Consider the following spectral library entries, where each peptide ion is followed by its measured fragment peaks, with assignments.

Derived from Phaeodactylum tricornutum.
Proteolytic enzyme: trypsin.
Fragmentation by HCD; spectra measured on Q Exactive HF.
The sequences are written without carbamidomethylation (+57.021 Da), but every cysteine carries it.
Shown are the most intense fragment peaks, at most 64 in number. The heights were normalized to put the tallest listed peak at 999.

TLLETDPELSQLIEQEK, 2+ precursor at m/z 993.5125
112.087=39;
115.087=38;
120.081=166;
129.102=66 (y1-H2O+);
129.243=46;
130.087=49 (y1-NH3+);
136.075=73;
147.113=52 (y1+);
175.119=301;
187.144=685 (a2+);
189.086=71 (internal TD-CO);
199.181=58 (internal LL-CO);
213.088=50 (internal DP);
215.139=999 (b2+);
217.082=56 (internal TD);
227.102=156 (internal PE);
227.176=69 (internal LL);
235.109=43;
243.134=385 (internal LE);
300.118=45;
302.202=102;
326.170=73;
328.223=219 (b3+);
329.181=65 (internal LSQ);
340.187=64 (internal PEL);
342.128=48 (internal DPE);
457.265=61 (b4+);
459.209=69 (internal LETD);
498.229=67;
513.228=49;
515.253=406;
533.255=206 (y4+);
553.282=49;
555.276=73 (internal PELSQ);
628.344=59;
646.340=93 (y5+);
668.354=83;
685.307=49;
693.772=79;
695.583=58;
710.413=54;
736.317=47;
736.840=46;
756.389=93 (y13-H2O++);
759.424=60 (y6+);
799.325=56;
807.833=230;
809.323=52;
855.460=84;
956.514=58;
974.511=82 (y8+);
975.503=64;
995.139=55;
1057.553=90;
1114.002=54;
1128.581=166;
1146.113=55;
1199.642=61;
1202.645=80;
1313.701=433 (y11+);
1314.680=304;
1315.704=63;
1362.690=57;
1529.772=77 (y13+)
Confidence in the match: confident, 99%

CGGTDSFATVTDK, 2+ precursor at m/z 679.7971
101.071=365;
120.081=883 (imm. F);
127.050=480;
129.102=535 (y1-H2O+);
130.086=258 (y1-NH3+);
133.043=650 (a1+);
136.076=169;
145.043=145;
147.113=549 (y1+);
159.076=128 (internal GT);
171.076=177;
173.038=156;
173.092=136 (internal AT);
175.119=296;
190.065=317 (a2+);
201.031=168;
201.123=168 (internal TV);
212.102=117;
213.086=108;
218.059=674 (b2+);
230.059=108;
230.113=113;
233.164=598;
244.129=112 (y2-H2O+);
246.155=143;
255.145=163;
258.054=147;
261.159=250;
262.139=457 (y2+);
272.171=242;
275.080=631 (b3+);
276.133=134;
320.158=131 (internal FAT);
341.090=124;
343.207=158;
358.117=123 (b4-H2O+);
363.187=999 (y3+);
375.198=156;
384.146=130;
389.179=105;
414.245=183;
421.169=107 (internal DSFA);
462.255=366 (y4+);
515.294=122;
542.261=164;
561.256=129;
563.302=434 (y5+);
629.339=323;
632.298=136;
634.341=359 (y6+);
635.337=110;
700.372=851;
733.345=172;
781.407=212 (y7+);
804.379=140;
815.399=314;
868.443=279 (y8+);
872.420=733;
973.470=820;
983.466=240 (y9+);
984.458=139;
1084.498=273;
1101.525=189;
1198.568=180
Confidence in the match: confident, 99%

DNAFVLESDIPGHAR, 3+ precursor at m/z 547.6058
102.055=87 (imm. E);
110.071=225 (imm. H);
115.087=78;
120.081=999 (imm. F);
123.081=64;
129.102=583;
130.065=55;
130.087=400;
136.076=714;
141.102=56;
143.118=116;
147.113=570;
155.081=86 (internal PG);
155.118=53;
157.133=80;
158.092=58 (y1-NH3+);
169.134=69;
171.112=54;
175.119=513 (y1+);
183.113=65;
183.149=57;
185.056=105;
185.165=103;
191.118=70 (internal AF-CO);
195.039=70;
199.143=95;
199.180=52;
200.140=106;
201.123=210;
202.084=56 (a2+);
209.128=116;
212.065=73 (b2-H2O+);
215.139=209 (internal LE-CO);
219.114=72 (internal AF);
219.149=189;
227.103=52;
229.121=56;
230.078=607 (b2+);
243.134=98 (internal LE);
244.165=102;
253.096=86;
301.114=206 (b3+);
302.186=132;
310.175=267;
316.120=57;
336.636=90;
403.162=90;
405.209=55;
435.237=82;
436.233=75;
440.238=80 (y4+);
445.194=56 (internal LESD);
482.679=74;
496.684=76;
502.227=61;
520.269=68 (y5-NH3+);
537.289=728 (y5+);
650.371=240 (y6+);
719.339=213;
765.392=270 (y7+);
783.403=601;
852.426=268 (y8+);
981.474=200 (y9+);
1094.552=74 (y10+)
Confidence in the match: confident, 99%